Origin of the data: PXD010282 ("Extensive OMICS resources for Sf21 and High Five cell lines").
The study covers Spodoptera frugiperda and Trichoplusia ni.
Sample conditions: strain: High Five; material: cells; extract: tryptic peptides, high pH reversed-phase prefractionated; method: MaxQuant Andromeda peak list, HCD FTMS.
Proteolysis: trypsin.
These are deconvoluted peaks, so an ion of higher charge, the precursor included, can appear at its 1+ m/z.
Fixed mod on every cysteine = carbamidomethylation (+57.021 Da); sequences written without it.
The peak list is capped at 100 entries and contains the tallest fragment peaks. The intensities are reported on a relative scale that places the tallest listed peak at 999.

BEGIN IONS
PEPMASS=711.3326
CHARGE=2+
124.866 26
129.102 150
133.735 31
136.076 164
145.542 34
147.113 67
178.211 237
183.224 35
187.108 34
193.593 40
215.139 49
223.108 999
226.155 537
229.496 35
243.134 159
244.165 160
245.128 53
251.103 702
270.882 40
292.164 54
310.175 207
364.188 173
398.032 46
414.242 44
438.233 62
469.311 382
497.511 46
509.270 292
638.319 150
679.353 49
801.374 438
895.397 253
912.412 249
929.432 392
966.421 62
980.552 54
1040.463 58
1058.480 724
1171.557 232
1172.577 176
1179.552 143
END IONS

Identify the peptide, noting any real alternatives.
SYLEQYEAQYK - 99%

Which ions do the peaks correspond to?
y1-H2O+ 129.10
immonium Y 136.08
y1+ 147.11
int. LE-CO 215.14
a2+ 223.11
int. LE 243.13
b2+ 251.10
y2-H2O+ 292.16
y2+ 310.18
b3+ 364.19
y3+ 438.23
y4+ 509.27
y5+ 638.32
y6+ 801.37
y7-NH3+ 912.41
y7+ 929.43
b8-H2O+ 966.42
y8-H2O+ 1040.46
y8+ 1058.48
y9+ 1171.56

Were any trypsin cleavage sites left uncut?
Count: 0.